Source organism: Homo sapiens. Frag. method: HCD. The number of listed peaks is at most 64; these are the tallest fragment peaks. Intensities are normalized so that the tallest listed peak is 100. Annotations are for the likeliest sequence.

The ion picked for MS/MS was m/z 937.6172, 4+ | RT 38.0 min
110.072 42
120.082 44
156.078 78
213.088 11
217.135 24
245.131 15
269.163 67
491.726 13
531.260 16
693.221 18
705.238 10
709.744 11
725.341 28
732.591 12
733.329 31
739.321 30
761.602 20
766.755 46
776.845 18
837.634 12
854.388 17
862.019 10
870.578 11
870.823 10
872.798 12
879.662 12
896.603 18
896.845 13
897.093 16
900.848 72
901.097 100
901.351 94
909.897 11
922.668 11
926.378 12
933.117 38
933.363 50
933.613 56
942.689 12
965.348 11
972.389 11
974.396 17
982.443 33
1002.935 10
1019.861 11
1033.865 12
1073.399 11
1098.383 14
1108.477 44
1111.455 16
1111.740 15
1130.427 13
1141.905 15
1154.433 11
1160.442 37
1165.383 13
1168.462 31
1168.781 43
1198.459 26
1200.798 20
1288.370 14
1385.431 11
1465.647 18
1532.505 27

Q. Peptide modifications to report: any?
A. The answer is no.

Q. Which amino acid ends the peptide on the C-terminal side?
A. That is histidine (H).

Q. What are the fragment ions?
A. 901.097 y32^4+ 13C, 901.351 y32^4+ 13C2, 156.078 y1, 900.848 y32^4+, 269.163 y2, 933.613 p-NH3^4+ 13C, 933.363 p-NH3^4+, 766.755 b13^2+, 1108.477 y20^2+, 120.082 imm. F, 110.072 imm. H, 933.117 p-H2O^4+, 1160.442 b31^3+, 982.443 y9, 733.329 y13^2+, 739.321 y20^3+, 725.341 y6, 1532.505 b13, 217.135 a2, 1200.798 y32^3+, 761.602 b20^3+, 1465.647 y13, 776.845 y14^2+, 854.388 y7, 531.260 y4, 1141.905 b20^2+, 245.131 b2, 1098.383 b19^2+, 1165.383 b10, 491.726 y9^2+, 872.798 b15^2+, 879.662 b23^3+, 732.591 b19^3+, 1033.865 b18^2+, 213.088 internal-PD, 909.897 y16^2+, 965.348 b17^2+, 922.668 b24^3+, 705.238 b6

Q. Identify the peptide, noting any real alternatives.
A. FPDDDDESEDHDDPDNAHESPEQEGAEGHFDLH
Confidence: very high
Runners-up: n/a